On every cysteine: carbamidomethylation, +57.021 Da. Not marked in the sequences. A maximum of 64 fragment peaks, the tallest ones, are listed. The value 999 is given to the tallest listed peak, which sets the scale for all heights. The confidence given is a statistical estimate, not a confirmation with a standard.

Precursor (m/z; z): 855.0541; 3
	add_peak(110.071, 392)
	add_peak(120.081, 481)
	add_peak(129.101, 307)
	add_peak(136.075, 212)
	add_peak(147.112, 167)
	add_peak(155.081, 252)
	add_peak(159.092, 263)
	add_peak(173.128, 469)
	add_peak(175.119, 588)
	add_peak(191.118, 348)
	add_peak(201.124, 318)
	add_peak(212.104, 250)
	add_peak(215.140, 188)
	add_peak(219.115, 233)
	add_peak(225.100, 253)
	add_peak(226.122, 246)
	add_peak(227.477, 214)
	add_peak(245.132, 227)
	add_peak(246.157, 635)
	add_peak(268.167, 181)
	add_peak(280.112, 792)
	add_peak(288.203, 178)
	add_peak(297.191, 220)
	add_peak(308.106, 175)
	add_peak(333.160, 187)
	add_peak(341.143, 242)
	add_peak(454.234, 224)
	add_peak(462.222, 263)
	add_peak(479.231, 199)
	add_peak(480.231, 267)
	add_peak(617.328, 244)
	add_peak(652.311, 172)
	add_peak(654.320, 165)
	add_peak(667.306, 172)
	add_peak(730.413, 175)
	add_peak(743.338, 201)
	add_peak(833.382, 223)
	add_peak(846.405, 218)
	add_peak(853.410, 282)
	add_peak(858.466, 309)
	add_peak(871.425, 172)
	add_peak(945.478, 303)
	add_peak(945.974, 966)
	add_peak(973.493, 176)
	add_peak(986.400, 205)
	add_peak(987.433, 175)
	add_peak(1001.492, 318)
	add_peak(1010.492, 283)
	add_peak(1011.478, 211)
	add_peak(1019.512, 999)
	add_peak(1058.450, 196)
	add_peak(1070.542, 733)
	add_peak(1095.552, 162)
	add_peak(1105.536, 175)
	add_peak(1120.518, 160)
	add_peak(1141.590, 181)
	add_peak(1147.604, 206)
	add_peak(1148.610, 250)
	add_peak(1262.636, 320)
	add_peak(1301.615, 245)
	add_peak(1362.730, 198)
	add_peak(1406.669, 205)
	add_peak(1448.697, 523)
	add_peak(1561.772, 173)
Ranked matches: {"CFQQDDAHIFCAPDQLEAEIR": 0.99}
Formula: C109H163N31O37S2 | Monoisotopic mass: 2562.1268 Da | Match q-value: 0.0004 | Precursor neutral mass: 2562.140 Da | Stretches of unproven order: C1-F2, Q3-H8, E17-E19
Fragment annotation: {"y1 +R": 175.119, "y2 +I": 288.203, "y5 +EAE": 617.328, "y6 +L": 730.413, "y7 +Q": 858.466, "y8 +D": 973.493, "y9 +P": 1070.542, "y10 +A": 1141.590, "y11 +C": 1301.615, "y12 +F": 1448.697, "y13 +I": 1561.772, "b2 +CF": 308.106, "a2": 280.112, "int(PDQ)": 341.143, "imm H": 110.071, "imm F": 120.081}

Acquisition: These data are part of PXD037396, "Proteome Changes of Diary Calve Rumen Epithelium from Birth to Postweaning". The sample was prepared from Bos taurus. Recorded for this sample: strain: Holstein; material: rumen epithelium. The digesting enzyme was trypsin. Acquired on Q Exactive HF with HCD.